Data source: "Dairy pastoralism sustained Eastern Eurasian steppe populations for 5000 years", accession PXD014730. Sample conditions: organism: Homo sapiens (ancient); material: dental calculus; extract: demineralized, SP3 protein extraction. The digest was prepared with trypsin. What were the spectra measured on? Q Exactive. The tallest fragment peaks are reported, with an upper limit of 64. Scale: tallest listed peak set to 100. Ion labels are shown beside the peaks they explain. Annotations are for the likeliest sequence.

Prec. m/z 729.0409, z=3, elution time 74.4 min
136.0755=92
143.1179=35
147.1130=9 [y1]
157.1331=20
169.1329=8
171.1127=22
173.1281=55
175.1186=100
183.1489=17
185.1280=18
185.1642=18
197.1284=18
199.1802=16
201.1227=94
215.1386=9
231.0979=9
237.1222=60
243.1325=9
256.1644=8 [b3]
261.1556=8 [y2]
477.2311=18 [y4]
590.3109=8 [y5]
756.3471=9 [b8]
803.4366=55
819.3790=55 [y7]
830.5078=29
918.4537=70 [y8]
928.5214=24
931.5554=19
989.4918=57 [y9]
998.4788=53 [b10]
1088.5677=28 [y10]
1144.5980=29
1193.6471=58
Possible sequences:
- AALEQGADIEVVAVNDLTDNK 99%
PTMs: none | Precursor neutral mass: 2184.101 Da | Residues whose order the peaks leave open: A1-L3, E4-D8, I9-E10, N15-D16, T18-D19